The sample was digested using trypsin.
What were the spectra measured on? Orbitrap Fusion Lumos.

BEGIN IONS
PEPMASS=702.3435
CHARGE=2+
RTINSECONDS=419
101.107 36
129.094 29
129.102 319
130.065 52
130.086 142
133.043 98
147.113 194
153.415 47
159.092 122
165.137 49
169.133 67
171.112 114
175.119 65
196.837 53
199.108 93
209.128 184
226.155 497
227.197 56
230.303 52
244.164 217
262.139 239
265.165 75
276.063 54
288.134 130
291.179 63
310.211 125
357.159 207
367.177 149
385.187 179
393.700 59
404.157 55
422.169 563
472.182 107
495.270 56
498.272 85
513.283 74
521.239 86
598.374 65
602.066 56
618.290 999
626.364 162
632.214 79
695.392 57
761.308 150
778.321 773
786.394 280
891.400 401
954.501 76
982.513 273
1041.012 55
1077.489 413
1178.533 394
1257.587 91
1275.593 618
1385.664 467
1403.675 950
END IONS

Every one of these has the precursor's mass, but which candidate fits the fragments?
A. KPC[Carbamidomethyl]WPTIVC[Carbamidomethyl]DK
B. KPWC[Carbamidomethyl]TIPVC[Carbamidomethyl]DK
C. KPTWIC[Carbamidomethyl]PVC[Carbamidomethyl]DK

KPTWIC[Carbamidomethyl]PVC[Carbamidomethyl]DK (C).

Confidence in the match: 99%
Marked peaks:
101.11	a1
129.10	y1-H2O
130.09	y1-NH3
133.04	C(cam) immonium
147.11	y1
159.09	W immonium
171.11	internal PT-CO
199.11	internal PT
209.13	b2-NH3
226.16	b2
262.14	y2
276.06	internal C[Carbamidomethyl]D
288.13	internal TW
357.16	internal C[Carbamidomethyl]PV
385.19	b6-NH3^2
393.70	b6^2
404.16	y3-H2O
422.17	y3
472.18	internal PVC[Carbamidomethyl]D
495.27	b4-H2O
498.27	internal PTWI
513.28	b4
521.24	y4
598.37	a5
618.29	y5
626.36	b5
778.32	y6
786.39	b6
891.40	y7
982.51	b8
1077.49	y8
1178.53	y9
1275.59	y10
1403.68	p